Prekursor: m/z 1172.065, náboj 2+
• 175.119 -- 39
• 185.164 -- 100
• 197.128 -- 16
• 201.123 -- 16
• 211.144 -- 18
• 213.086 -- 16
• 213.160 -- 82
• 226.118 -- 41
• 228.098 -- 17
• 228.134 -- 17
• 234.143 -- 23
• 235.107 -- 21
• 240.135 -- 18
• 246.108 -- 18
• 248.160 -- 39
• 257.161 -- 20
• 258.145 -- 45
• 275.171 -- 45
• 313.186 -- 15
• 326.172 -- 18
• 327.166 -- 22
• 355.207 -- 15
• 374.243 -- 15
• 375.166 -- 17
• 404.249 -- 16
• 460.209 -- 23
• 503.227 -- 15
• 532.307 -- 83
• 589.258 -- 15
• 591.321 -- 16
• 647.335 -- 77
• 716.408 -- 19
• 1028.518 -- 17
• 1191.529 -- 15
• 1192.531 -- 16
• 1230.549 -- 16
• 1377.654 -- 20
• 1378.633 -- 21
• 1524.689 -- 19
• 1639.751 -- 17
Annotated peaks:
185.164: a2
532.307: y5
213.160: b2
647.335: y6
258.145: y2-NH3
275.171: y2
235.107: int. FS
1377.654: y12
257.161: y2-H2O
1524.689: y13
1028.518: y9
228.134: int. VQ
1639.751: y14
201.123: int. SL
591.321: b6
1230.549: y11
374.243: y3
Candidate peptides:
#1 VIFSGSLDFFSDSFFN[+0.9840]SAVQK	99%
Molecular formula: C110H155N23O34
Intensity explained: 57%
Bonds covered: 11 of 20
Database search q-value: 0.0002
Taxon: Homo sapiens
Order taken from the database: V1-I2, F3-S6, S11-D12, S13-F15, S17-A18, Q20-K21

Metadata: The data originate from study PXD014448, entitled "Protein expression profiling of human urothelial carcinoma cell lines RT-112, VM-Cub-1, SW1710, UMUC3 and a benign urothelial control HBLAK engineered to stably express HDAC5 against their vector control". The origin of the sample is Homo sapiens. Digestion: trypsin. Instrument: Q Exactive, HCD.